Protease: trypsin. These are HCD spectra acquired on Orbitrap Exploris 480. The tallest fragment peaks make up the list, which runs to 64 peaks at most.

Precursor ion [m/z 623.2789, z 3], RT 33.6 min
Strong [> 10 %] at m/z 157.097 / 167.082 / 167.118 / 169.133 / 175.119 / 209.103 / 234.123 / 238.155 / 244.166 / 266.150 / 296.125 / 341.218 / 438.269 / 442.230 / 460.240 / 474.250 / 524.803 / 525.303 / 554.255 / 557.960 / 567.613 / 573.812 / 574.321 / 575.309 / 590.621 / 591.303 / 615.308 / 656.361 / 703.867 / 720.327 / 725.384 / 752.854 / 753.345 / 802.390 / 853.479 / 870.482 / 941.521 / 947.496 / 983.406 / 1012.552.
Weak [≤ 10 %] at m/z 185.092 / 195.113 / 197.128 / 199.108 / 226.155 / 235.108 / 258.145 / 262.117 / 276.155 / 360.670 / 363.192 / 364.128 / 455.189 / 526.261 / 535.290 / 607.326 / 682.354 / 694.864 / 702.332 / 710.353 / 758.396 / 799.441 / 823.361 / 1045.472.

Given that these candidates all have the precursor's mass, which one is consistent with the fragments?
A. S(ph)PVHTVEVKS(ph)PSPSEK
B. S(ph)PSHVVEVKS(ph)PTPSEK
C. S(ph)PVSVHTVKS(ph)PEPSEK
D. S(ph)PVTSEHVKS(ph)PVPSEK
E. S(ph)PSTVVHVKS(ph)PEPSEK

Select D (S(ph)PVTSEHVKS(ph)PVPSEK).

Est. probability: 99%
Peak labels: 157.097 (PS-CO internal); 167.082 (b2-H3PO4); 169.133 (PV-CO internal); 185.092 (PS internal); 197.128 (PV internal); 258.145 (y2-H2O); 266.150 (b3-H3PO4); 276.155 (y2); 360.670 (b7-H3PO4 2+); 364.128 (b3); 442.230 (y4-H2O); 455.189 (TSEH internal); 460.240 (y4); 474.250 (b9-H3PO4 2+); 567.613 (y15 3+); 590.621 (p-H3PO4 3+); 656.361 (y6); 702.332 (y12 2+); 703.867 (y13-H3PO4 2+); 720.327 (b7-H3PO4); 725.384 (y7-H3PO4); 752.854 (y13 2+); 802.390 (y14 2+); 823.361 (y7); 853.479 (y8-H3PO4); 947.496 (b9-H3PO4); 1045.472 (b9)